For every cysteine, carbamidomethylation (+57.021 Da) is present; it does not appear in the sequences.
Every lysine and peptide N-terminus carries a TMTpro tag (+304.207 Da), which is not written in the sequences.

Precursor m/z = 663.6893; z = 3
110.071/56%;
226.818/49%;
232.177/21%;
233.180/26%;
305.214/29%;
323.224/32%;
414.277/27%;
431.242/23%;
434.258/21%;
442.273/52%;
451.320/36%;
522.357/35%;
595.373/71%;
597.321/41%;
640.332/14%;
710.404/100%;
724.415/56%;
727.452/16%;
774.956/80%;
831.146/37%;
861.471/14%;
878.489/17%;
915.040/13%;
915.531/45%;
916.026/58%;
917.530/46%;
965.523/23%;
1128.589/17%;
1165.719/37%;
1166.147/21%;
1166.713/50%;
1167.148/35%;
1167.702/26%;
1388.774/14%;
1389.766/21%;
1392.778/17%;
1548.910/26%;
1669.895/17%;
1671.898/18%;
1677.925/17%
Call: EYLPASYHEGSK
Confidence: confident
Modified residues: only the fixed ones; Precursor error: -2.0 ppm; Precursor neutral mass: 1988.046 Da
Ions assigned: Imm-H (110.071) | cleaved tag (305.214) | y5^2 (431.242) | b1 (434.258) | y1 (451.320) | y3 (595.373) | b2 (597.321) | y9^2 (640.332) | b3 (710.404) | y4 (724.415) | y5 (861.471) | b5 (878.489) | b6 (965.523) | b7 (1128.589)

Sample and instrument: The protease here was trypsin. Instrument | Orbitrap Fusion Lumos.